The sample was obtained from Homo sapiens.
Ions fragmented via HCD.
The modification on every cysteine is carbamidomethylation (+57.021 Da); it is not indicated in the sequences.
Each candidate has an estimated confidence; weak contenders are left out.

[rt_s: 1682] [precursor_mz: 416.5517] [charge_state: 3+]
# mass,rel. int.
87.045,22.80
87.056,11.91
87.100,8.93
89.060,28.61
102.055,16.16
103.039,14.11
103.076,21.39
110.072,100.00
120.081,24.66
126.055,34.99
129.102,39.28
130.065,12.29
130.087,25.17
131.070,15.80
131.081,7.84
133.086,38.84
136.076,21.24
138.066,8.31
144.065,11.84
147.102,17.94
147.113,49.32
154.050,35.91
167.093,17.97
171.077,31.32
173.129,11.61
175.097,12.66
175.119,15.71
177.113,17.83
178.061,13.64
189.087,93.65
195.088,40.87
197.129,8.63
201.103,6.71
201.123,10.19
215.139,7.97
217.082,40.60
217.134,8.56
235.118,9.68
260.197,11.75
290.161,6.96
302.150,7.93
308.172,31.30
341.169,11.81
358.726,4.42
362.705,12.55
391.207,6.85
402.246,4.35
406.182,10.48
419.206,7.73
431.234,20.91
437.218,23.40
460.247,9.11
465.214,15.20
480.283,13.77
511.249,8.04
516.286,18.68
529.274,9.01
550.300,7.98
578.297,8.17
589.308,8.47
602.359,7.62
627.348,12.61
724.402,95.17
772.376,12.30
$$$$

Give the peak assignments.
m/z 102.055: immonium E
m/z 110.072: immonium H
m/z 120.081: immonium F
m/z 129.102: y(1)-18
m/z 130.087: y(1)-17
m/z 136.076: immonium Y
m/z 147.113: y(1)
m/z 167.093: int(GH-28)
m/z 189.087: a(2)
m/z 195.088: int(GH)
m/z 217.082: b(2)
m/z 235.118: int(HP)
m/z 260.197: y(2)
m/z 302.150: b(6)-18^2
m/z 308.172: int(LGH)
m/z 362.705: y(6)^2
m/z 431.234: y(7)^2
m/z 465.214: int(PFGY)
m/z 480.283: y(4)
m/z 516.286: y(9)^2
m/z 578.297: int(PFGYL)
m/z 627.348: y(5)
m/z 724.402: y(6)

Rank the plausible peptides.
* SELGHPFGYLK, firm

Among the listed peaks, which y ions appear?
y1, y2, y4, y5, y6, y7 and y9.